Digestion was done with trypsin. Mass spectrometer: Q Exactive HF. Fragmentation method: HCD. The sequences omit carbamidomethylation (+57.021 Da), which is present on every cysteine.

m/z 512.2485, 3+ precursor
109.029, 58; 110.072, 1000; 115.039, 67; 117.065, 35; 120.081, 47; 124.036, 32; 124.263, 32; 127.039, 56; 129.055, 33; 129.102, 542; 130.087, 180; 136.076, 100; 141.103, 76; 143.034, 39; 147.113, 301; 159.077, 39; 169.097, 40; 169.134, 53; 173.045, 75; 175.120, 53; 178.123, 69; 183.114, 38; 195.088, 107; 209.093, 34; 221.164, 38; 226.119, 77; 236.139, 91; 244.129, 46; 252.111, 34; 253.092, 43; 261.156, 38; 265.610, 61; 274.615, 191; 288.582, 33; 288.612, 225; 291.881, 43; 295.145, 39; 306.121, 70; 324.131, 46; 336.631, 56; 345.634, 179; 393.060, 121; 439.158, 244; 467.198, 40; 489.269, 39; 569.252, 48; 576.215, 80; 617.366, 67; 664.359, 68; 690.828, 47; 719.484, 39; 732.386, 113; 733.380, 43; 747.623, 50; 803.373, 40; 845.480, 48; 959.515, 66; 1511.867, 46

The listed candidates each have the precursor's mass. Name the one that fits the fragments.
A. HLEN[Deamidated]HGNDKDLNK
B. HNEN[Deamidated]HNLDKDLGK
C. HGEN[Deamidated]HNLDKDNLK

C fits best.

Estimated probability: 95%
Annotated peaks: 110.07 immonium H; 129.10 y1-H2O; 130.09 y1-NH3; 147.11 y1; 195.09 b2; 244.13 int. DK; 252.11 int. HN; 253.09 int. N[Deamidated]H; 288.61 b5++; 306.12 b3-H2O; 324.13 b3; 336.63 b6-H2O++; 345.63 b6++; 439.16 b4; 489.27 y4; 576.22 b5; 617.37 y5; 690.83 y12-NH3++; 732.39 y6; 845.48 y7; 959.52 y8